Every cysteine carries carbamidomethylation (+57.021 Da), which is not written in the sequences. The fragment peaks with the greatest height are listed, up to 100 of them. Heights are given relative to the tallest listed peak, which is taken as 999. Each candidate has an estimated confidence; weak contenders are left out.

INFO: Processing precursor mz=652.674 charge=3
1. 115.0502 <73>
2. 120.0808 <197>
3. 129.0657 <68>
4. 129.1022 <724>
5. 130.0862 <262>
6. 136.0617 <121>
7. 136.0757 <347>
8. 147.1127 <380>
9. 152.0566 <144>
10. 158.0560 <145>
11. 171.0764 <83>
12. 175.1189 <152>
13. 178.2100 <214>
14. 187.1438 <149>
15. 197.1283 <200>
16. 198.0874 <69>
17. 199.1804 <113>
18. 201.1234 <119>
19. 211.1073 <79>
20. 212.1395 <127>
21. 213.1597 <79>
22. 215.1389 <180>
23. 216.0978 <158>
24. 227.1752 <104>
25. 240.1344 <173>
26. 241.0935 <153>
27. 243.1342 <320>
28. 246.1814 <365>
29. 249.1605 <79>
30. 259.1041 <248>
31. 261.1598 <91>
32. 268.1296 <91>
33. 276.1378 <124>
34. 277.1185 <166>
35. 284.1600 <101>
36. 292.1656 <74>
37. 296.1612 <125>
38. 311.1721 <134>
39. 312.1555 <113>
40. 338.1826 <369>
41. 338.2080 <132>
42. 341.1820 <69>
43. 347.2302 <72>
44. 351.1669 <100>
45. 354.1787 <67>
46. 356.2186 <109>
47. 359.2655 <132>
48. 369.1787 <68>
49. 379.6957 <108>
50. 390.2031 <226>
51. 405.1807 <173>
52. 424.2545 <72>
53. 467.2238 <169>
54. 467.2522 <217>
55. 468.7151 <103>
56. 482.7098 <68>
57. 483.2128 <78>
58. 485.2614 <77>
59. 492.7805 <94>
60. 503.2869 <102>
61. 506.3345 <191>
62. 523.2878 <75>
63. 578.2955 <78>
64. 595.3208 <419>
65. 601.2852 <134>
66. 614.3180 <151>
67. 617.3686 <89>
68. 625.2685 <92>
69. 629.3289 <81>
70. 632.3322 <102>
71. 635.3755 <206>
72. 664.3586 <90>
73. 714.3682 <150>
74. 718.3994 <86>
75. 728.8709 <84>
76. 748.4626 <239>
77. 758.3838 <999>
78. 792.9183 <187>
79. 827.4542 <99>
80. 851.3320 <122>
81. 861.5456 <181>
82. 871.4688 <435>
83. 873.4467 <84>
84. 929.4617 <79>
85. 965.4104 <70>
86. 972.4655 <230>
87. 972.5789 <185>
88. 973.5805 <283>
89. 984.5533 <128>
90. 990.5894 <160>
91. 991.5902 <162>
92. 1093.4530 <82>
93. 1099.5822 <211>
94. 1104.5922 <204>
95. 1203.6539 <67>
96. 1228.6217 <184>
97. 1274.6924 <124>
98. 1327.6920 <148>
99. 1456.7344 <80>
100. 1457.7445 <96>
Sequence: (ac)-N(deam)TIKEVEDLLYKEYR
Conf.: good, 85%
Alternative assignments: none found
PTMs: acetylation on the N-terminus and deamidation on N1
Molecular formula: C88H138N20O30
Intensity explained: 27%
Measured neutral mass: 1955.000 Da
Ion assignments: [(136.0757, "Imm-Y"), (175.1189, "y1+"), (338.1826, "y2+"), (379.6957, "y5++"), (467.2238, "y3+"), (492.7805, "y7++"), (578.2955, "y4-NH3+"), (595.3208, "y4+"), (728.8709, "y11++"), (758.3838, "y5+"), (792.9183, "y12++"), (871.4688, "y6+"), (984.5533, "y7+"), (1099.5822, "y8+"), (1228.6217, "y9+"), (1327.6920, "y10+"), (1456.7344, "y11+"), (1457.7445, "y11+ isotope")]

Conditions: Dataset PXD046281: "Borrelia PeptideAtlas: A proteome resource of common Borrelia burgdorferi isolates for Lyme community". Species of origin: Borreliella burgdorferi. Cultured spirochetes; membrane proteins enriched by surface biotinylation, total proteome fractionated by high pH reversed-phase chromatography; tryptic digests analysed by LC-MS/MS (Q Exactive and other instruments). Sample conditions: run type: fraction series; strain: B31-5A4; extract: total proteome, high pH reversed-phase fractionation; fraction: fraction 3.